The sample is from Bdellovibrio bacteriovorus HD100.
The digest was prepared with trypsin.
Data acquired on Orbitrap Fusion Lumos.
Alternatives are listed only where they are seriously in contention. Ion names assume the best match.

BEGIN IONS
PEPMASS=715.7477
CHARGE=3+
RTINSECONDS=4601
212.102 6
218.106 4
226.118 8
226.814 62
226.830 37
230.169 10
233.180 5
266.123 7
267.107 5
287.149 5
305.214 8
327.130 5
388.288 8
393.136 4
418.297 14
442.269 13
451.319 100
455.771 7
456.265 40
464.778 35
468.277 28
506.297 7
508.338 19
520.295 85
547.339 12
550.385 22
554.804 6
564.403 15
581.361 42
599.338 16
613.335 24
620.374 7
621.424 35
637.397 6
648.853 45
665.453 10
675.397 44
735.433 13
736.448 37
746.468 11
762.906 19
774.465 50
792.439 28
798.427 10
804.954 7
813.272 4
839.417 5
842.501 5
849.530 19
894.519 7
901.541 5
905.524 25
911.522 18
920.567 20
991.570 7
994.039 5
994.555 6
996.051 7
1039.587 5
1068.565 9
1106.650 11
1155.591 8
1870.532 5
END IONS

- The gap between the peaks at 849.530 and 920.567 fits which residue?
  Gap 71.037: alanine (A), residue mass 71.037.

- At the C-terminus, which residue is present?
  K, lysine.

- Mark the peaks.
  451.319,y1
520.295,b6^2+
774.465,b4
648.853,b8^2+
675.397,b3
456.265,b5^2+
736.448,y4
621.424,y3
613.335,b7^2+
550.385,y2
920.567,y6
762.906,b10^2+
849.530,y5
911.522,b5
418.297,b1
547.339,b2
1106.650,y7
746.468,a4
798.427,b11^2+
305.214,tag ion
266.123,int HQ
1039.587,b6

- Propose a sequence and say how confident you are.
  [TMTpro]-LEQVHQWAIDAVK[TMTpro]
Conf.: very strong
Another precursor seems to contribute: [TMTpro]-YIPGFADSPNDTIK[TMTpro] (3+), giving y2 564.403, b2 581.361, y3 665.453, b4 735.433, y5 894.519, y6 991.570, b7 1068.565, b8 1155.591